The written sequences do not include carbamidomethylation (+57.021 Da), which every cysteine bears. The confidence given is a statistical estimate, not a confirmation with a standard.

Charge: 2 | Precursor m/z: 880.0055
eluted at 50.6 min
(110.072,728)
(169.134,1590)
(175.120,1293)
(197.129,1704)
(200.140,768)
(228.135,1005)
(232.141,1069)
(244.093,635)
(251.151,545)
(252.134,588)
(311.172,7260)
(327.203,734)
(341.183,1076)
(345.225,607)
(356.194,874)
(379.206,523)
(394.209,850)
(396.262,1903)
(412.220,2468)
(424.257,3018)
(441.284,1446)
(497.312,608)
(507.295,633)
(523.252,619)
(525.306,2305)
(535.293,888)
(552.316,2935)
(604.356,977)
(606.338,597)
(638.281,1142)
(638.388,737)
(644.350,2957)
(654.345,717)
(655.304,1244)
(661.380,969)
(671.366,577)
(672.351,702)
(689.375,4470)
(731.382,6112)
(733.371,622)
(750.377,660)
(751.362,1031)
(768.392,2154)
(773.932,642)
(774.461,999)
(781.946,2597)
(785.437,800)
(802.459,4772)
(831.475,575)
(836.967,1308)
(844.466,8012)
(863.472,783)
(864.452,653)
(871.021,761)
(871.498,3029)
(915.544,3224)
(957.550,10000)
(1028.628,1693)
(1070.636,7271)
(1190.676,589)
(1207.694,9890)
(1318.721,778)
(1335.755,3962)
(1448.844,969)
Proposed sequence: PVNLQHLILSGNQLGR
Estimated confidence: very strong
PTMs: none | Precursor mass error: +3.6 ppm | Share of listed intensity explained: 81% | Cleavages seen: 13 of 15 | Species: Homo sapiens | Neutral mass: 1757.996 Da
Peaks accounted for: 175.120: y1, 232.141: y2, 345.225: y3, 644.350: y6, 731.382: y7, 844.466: y8, 957.550: y9, 1070.636: y10, 1207.694: y11, 604.356: y11^2, 1335.755: y12, 1448.844: y13, 781.946: y14^2, 831.475: y15^2, 197.129: b2, 311.172: b3, 424.257: b4, 552.316: b5, 689.375: b6, 802.459: b7, 915.544: b8, 1028.628: b9, 1190.676: y11-NH3, 1318.721: y12-NH3, 535.293: b5-NH3, 671.366: b6-H2O, 672.351: b6-NH3, 785.437: b7-NH3, 169.134: a2, 396.262: a4, 661.380: a6, 774.461: a7, 871.498: precursor-NH3^2, 200.140: int NL-CO, 228.135: int NL, 251.151: int HL, 327.203: int VNL, 356.194: int NLQ, 110.072: imm. H

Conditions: The sample is from Homo sapiens. Fragmentation method: HCD.